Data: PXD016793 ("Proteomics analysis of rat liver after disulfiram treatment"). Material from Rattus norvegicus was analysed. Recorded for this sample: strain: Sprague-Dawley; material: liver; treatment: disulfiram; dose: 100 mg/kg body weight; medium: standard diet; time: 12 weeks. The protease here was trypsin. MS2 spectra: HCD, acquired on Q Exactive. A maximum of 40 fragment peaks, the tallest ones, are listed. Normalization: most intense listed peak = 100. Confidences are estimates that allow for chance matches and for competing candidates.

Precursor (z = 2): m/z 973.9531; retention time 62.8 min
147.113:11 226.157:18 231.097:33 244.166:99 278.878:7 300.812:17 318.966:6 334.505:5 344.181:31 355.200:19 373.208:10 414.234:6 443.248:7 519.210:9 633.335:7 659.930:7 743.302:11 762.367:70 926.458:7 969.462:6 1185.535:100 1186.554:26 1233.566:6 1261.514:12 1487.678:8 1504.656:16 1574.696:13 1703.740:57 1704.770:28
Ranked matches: {"TEIVPDRDGSDPYEEPK": "high"}
Mass error: +0.6 ppm | Matched intensity: 77% | Cleavages seen: 8 of 16 | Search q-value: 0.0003 | From protein: Ethanolamine-phosphate cytidylyltransferase (Pcyt2, O88637) | Protein positions: 328-344 | Organism: Rattus norvegicus | Observed mass: 1945.892 Da
Labelled peaks:
  1185.535 b11
  244.166 y2
  762.367 y6
  1703.740 b15
  231.097 b2
  344.181 b3
  355.200 y3-H2O
  226.157 y2-H2O
  1504.656 y13
  1574.696 b14
  147.113 y1
  373.208 y3
  519.210 int PYEE
  926.458 b8
  443.248 b4